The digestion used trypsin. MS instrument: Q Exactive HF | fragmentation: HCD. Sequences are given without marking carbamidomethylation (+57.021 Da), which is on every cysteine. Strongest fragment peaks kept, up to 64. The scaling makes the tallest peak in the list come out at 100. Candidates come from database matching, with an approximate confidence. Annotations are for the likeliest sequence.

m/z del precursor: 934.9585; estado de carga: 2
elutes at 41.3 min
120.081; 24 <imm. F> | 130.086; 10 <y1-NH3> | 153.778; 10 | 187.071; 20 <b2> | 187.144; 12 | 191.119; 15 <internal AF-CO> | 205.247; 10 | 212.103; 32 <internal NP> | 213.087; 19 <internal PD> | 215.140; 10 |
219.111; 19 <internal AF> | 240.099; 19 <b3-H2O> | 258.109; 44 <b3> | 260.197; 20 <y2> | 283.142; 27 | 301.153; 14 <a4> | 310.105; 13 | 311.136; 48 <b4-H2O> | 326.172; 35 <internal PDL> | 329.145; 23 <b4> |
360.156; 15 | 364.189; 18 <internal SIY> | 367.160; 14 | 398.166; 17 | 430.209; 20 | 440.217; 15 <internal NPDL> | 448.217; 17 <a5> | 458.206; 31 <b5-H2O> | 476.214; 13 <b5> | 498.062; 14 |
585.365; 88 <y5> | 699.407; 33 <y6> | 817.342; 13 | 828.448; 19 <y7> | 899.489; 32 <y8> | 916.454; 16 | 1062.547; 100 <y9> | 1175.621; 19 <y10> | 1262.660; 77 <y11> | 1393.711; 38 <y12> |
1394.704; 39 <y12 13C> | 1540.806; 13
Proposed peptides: {"EGAAFMSIYAENPDLLK": "almost certain"}
Mods: none | Calculated mass: 1867.9026 Da | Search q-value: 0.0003 | Order taken from the database: E1-G2, P13-L15, L16-K17